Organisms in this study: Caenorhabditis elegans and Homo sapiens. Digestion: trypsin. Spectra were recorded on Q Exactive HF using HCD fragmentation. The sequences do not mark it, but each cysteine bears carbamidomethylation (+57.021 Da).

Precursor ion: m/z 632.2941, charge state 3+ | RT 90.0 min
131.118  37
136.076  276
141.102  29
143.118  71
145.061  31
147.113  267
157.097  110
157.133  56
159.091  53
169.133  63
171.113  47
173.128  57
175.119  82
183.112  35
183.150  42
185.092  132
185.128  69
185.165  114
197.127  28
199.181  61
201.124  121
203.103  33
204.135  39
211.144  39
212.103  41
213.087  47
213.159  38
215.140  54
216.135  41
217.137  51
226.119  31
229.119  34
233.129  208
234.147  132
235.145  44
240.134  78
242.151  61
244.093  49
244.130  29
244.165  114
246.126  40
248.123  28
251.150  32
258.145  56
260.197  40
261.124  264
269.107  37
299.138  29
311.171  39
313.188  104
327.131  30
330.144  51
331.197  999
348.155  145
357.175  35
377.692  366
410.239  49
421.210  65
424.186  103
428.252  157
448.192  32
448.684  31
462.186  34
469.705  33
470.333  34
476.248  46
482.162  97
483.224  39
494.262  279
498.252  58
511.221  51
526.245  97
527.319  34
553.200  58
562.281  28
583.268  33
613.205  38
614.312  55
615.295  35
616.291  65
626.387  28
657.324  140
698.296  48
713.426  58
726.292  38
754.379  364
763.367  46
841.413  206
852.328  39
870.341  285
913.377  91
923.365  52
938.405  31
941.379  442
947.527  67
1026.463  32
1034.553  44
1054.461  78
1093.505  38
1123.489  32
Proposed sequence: GSLMHGDGDALSPYYPSK (prob. 0.99)
Modifications: none
Theoretical neutral mass: 1893.8567 Da
Intensity explained: 69%
Cleavages seen: 14 of 17
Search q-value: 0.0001
Source protein: Glutamate carboxypeptidase 2 homolog (gcp-2.1, P91406)
Protein positions: 266-283
Observed mass: 1893.860 Da
Order not shown by the fragments: G1-S2, M4-H5, G8-D9
Fragment ions: {"147.113": "y1", "234.147": "y2", "331.197": "y3", "494.262": "y4", "657.324": "y5", "754.379": "y6", "377.692": "y6++", "841.413": "y7", "421.210": "y7++", "145.061": "b2", "258.145": "b3", "526.245": "b5", "583.268": "b6", "698.296": "b7", "870.341": "b9", "941.379": "b10", "1054.461": "b11", "216.135": "y2-H2O", "313.188": "y3-H2O", "157.097": "y3-H2O++", "476.248": "y4-H2O", "240.134": "b3-H2O", "852.328": "b9-H2O", "923.365": "b10-H2O", "462.186": "b10-H2O++", "1123.489": "b12-H2O", "498.252": "a5", "1026.463": "a11", "157.133": "internal AL-CO", "173.128": "internal SL-CO", "183.112": "internal SL-H2O", "185.092": "internal SP", "185.128": "internal AL", "201.124": "internal SL", "233.129": "internal PY-CO", "244.093": "internal GDA", "261.124": "internal PY", "269.107": "internal MH", "330.144": "internal SPY-H2O", "348.155": "internal SPY", "357.175": "internal GDAL", "424.186": "internal PYY", "511.221": "internal SPYY", "136.076": "immonium Y"}